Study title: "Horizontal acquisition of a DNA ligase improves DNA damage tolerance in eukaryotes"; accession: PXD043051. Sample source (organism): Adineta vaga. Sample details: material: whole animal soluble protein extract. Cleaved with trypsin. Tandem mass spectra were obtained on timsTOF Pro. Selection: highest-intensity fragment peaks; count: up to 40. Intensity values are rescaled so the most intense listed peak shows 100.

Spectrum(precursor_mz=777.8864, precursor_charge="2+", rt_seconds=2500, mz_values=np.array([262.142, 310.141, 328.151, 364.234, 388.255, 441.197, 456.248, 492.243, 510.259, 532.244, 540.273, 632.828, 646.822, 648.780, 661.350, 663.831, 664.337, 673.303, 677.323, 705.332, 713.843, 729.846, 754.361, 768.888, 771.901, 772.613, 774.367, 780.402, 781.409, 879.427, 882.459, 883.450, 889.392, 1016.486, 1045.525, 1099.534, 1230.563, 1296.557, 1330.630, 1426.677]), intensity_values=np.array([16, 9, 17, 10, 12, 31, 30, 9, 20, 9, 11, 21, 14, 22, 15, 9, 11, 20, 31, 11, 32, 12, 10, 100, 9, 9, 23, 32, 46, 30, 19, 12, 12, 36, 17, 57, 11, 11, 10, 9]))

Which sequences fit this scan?
KPTEPLDTYFTDK
Estimated confidence: 0.99

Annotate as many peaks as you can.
[(768.888, "prec-H2O(2+)"), (1099.534, "y9"), (781.409, "b7"), (713.843, "y12(2+)"), (456.248, "b4"), (774.367, "y6"), (510.259, "y4"), (882.459, "b8"), (328.151, "internal-PTE"), (1045.525, "b9"), (262.142, "y2"), (889.392, "y7"), (705.332, "y12-NH3(2+)"), (310.141, "internal-PTE-H2O"), (492.243, "y4-H2O"), (1426.677, "y12")]

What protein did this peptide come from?
Calnexin (EDS130_LOCUS21653, A0A814RDM0, Adineta ricciae), residues 217 to 229 (not unique: other genes encoding it, 1).

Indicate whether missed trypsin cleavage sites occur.
Count: 0.